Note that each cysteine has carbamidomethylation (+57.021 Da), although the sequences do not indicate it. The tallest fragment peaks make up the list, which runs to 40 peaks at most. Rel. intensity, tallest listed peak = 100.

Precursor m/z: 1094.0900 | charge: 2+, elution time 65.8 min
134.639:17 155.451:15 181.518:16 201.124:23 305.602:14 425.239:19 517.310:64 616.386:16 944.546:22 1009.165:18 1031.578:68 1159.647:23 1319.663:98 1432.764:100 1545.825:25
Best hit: SLLEAQLLCQSGGTLVTQLR
Confidence: 90%
PTMs: only the fixed ones
Chemical formula: C93H163N27O31S
Precursor mass error: -3.4 ppm
Explained intensity: 85%
Bonds covered: 9 of 19
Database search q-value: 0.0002
Observed mass: 2186.165 Da
Peak labels: 517.310 y4, 616.386 y5, 944.546 y9, 1031.578 y10, 1159.647 y11, 1319.663 y12, 1432.764 y13, 1545.825 y14, 201.124 b2, 425.239 b4-H2O

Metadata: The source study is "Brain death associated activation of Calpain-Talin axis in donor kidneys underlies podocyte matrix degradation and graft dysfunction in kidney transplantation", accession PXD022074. Sample species: Homo sapiens. Recorded for this sample: run type: fraction series; material: kidney cortex biopsy, pooled; fraction: gel slice 07. Digested with trypsin. The instrument used was Q Exactive HF.